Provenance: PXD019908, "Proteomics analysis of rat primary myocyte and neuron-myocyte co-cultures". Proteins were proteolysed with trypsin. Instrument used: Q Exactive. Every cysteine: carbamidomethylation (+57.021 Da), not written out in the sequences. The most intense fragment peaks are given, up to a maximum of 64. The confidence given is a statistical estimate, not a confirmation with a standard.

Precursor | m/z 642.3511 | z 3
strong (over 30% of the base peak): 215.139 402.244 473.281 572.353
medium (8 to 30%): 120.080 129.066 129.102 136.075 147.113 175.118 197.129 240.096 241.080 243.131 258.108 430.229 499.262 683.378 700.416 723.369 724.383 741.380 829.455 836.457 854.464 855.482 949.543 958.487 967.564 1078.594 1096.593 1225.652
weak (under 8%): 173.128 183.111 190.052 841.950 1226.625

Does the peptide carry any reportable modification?
No.

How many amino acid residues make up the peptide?
Length: 18 residues.

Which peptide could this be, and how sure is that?
ELGGRLDLLEEQVAGAVR 99%

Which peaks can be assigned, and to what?
int AG 129.07 | y1 175.12 | a2 215.14 | int EQ-H2O 240.10 | b2 243.13 | int EQ 258.11 | y4 402.24 | y5 473.28 | y6 572.35 | y7-NH3 683.38 | y7 700.42 | b7-H2O 723.37 | b7 741.38 | y8 829.46 | b8-H2O 836.46 | y16++ 841.95 | b8 854.46 | b9-H2O 949.54 | y9 958.49 | b9 967.56 | b10-H2O 1078.59 | b10 1096.59 | b11 1225.65

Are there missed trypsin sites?
The chain stayed uncut after R5, which makes 1.

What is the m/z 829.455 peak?
m/z 829.455 is y8: the last 8 residues (EQVAGAVR), charge 1+.

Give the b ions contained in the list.
b2, b7, b8, b9, b10 and b11.

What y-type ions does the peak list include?
y1, y4, y5, y6, y7, y8, y9 and y16.